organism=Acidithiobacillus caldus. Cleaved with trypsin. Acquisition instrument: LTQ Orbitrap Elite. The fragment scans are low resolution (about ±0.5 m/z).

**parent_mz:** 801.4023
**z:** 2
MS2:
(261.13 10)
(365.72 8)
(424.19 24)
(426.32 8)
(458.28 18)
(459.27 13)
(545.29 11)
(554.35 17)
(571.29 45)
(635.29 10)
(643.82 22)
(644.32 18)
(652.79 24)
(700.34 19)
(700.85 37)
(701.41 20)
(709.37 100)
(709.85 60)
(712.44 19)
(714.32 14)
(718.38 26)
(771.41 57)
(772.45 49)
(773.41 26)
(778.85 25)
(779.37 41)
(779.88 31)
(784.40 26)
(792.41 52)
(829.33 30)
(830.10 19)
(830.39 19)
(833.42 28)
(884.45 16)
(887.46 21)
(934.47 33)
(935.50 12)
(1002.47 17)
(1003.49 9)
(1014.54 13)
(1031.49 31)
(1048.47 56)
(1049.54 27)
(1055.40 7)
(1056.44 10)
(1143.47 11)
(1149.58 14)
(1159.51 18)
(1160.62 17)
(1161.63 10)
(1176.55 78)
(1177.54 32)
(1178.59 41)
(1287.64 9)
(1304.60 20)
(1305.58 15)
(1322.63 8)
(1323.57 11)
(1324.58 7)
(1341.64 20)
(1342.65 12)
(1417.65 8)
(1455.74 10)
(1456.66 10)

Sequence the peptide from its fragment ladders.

The 2+ precursor at m/z 801.4023 corresponds to a neutral mass of 1600.790 Da.

Stepping through the y ions from the C-terminus, beginning from water plus a proton (19.018):
y2 261.13: +242.11 = possibly E + L/I, or K/Q + N
y3 424.19: +163.06 = Y
y4 571.29: +147.10 = F
y5 718.38: +147.09 = F
y6 833.42: +115.04 = D
y7 934.47: +101.05 = T
y8 1048.47: +114.00 = N
y9 1176.55: +128.08 = K/Q
y10 1304.60: +128.05 = K/Q
y11 1417.65: +113.05 = L/I
From the end of the y ladder to the whole peptide (MH+): 184.15 = possibly A + L/I, or P + S

The b-ion series, read from the N-terminus, with a start of 1.007 (one proton):
b? 426.32: +425.31 = a gap, not read here
b? 554.35: +128.03 = K/Q
b? 884.45: +330.10 = a gap, not read here
b? 1031.49: +147.04 = F
b? 1178.59: +147.10 = F
b? 1341.64: +163.05 = Y
b? 1455.74: +114.10 = N
(MH+ - H2O) less the final b ion: 128.05 = K/Q

From these steps alone: <gap 184.15>L(K/Q)(K/Q)NTDFFYN(K/Q). Mass does not tell L from I, so L stands for either.

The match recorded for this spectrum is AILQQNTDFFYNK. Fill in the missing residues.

AI accounts for the 184.15 gap (calc. 184.121).
Peptide mass: 1600.789 Da (calculated).

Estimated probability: 99%
Marked peaks: 261.13 [y2]; 424.19 [y3]; 426.32 [b4]; 554.35 [b5]; 571.29 [y4]; 652.79 [y10 2+]; 700.34 [y5-H2O]; 709.37 [y11 2+]; 718.38 [y5]; 792.41 [prec-H2O 2+]; 833.42 [y6]; 884.45 [b8]; 934.47 [y7]; 935.50 [y7 isotope]; 1014.54 [b9-NH3]; 1031.49 [b9]; 1048.47 [y8]; 1049.54 [y8 isotope]; 1159.51 [y9-NH3]; 1176.55 [y9]; 1177.54 [y9 isotope]; 1178.59 [b10]; 1304.60 [y10]; 1305.58 [y10 isotope]; 1323.57 [b11-H2O]; 1341.64 [b11]; 1342.65 [b11 isotope]; 1417.65 [y11]; 1455.74 [b12]; 1456.66 [b12 isotope]